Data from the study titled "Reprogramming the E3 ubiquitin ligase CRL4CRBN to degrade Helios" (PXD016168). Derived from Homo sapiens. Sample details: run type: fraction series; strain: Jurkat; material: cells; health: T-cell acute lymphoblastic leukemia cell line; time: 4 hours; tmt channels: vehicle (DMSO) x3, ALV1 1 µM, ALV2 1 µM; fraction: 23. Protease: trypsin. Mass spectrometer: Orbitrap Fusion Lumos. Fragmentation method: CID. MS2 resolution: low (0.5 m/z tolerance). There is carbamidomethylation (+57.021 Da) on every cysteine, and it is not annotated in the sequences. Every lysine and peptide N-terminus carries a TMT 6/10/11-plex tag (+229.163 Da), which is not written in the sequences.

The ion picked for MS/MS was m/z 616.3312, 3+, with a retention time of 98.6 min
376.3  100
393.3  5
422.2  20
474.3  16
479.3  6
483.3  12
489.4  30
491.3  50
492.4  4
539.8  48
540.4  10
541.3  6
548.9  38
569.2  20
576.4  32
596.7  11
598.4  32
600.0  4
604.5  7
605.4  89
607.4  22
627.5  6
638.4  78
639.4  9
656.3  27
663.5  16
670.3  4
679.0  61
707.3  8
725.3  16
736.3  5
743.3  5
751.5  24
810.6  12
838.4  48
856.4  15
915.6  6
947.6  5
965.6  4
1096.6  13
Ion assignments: {"376.3": "y1", "393.3": "b1", "474.3": "y2-NH3 or b7-H2O++", "483.3": "b7++", "491.3": "y2", "492.4": "y2 isotope", "539.8": "b8-H2O++", "548.9": "b8++", "605.4": "b9++", "638.4": "y3", "639.4": "y3 isotope", "656.3": "y9++", "679.0": "b10++", "736.3": "b11++", "751.5": "y4", "947.6": "b7-H2O", "965.6": "b7", "1096.6": "b8"}
Top hit: YSGVNQSMLFDK
Match probability: 0.99
Other candidates: none found
Mods: only the fixed ones
Mass error: +0.9 ppm
Share of listed intensity explained: 64%
Taxon: Homo sapiens
Precursor neutral mass: 1845.972 Da
Stretches of unproven order: S2-G3, V4-S7